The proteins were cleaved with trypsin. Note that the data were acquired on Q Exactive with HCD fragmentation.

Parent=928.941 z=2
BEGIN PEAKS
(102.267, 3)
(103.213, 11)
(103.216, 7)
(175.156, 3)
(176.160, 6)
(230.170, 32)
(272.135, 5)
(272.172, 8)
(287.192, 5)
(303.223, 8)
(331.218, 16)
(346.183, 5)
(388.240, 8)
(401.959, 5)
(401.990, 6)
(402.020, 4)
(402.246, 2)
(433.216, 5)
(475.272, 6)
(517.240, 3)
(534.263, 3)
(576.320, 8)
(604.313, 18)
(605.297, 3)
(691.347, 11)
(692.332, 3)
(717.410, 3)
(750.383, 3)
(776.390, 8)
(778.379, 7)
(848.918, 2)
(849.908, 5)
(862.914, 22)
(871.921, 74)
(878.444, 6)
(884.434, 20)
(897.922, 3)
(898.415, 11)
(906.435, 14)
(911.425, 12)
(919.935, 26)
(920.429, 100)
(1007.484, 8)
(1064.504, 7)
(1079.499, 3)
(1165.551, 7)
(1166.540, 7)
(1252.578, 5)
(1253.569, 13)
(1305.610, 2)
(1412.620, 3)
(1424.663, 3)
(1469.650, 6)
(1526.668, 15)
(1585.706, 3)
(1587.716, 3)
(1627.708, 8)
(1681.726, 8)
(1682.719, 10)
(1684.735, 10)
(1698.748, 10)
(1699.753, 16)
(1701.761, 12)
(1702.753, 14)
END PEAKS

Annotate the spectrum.
ion	m/z
y3	346.183
y4	433.216
y5	534.263
y6	605.297
y7	692.332
y11	1079.499
y12	1166.540
y13	1253.569
y15	1469.650
y16	1526.668
b1	331.218
b2	388.240
b3	475.272
b4	604.313
b5	691.347
b6	778.379
b7	906.435
b8	1007.484
b9	1064.504
b10	1165.551
b11	1252.578
b13	1424.663
b16^2	862.914
y2-NH3	272.135
y5-NH3	517.240
b12-H2O	1305.610
a1	303.223
a4	576.320
a6	750.383
a7	878.444
parent-H2O^2	919.935
parent-NH3^2	920.429
whole tag	230.170

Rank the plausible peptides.
(tmt)-TGSESSQTGTSATSGRN
Estimated probability: 99%
Alternatives: nothing close

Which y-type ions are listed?
y3, y4, y5, y6, y7, y11, y12, y13, y15 and y16.